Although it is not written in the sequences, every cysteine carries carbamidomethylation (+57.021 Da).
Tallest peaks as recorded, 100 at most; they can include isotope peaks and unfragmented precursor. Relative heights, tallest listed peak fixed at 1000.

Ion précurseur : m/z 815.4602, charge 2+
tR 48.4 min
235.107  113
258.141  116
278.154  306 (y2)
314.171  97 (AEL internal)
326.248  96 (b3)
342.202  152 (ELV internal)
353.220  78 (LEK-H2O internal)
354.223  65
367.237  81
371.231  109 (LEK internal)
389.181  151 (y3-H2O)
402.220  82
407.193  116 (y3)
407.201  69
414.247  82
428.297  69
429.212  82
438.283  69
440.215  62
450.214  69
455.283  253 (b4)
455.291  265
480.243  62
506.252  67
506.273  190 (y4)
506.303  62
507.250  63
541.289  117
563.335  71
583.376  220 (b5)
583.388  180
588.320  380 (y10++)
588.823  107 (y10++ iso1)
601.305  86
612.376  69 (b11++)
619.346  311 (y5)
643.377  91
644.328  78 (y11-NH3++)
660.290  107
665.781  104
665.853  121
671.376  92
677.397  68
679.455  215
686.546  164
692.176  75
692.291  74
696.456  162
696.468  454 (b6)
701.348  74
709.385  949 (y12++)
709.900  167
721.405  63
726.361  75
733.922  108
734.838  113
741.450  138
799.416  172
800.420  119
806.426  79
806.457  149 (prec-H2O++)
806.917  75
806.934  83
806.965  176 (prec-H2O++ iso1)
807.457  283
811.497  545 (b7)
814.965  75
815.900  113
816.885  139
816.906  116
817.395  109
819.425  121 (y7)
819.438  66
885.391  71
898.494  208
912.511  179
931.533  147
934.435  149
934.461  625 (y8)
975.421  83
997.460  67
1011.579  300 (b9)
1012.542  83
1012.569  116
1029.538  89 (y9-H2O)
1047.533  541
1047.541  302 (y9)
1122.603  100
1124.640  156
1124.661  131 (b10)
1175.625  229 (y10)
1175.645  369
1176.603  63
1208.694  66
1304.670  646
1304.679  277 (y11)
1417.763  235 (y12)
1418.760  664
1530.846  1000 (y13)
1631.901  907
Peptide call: VLLEKLDAELVEMK
Estimated confidence: near certain, 99%
Alternative assignments: none in contention
Formula: C73H128N16O23S | Intensity explained: 45% | Bond coverage: 11 of 13 | Protein match: (Fe-S)-binding protein (D1632_01075, A0A3M7LES1) | Location: 166-179 | Neutral mass: 1628.906 Da | Residues the ladder does not order: A8-E9, M13-K14

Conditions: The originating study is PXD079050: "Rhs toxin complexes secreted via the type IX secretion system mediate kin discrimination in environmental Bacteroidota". The origin of the sample is Chryseobacterium nematophagum. The sample: material: culture supernatant (secreted proteins); time: overnight culture; extract: TCA precipitation. For digestion, trypsin was used. Instrument of acquisition: timsTOF HT.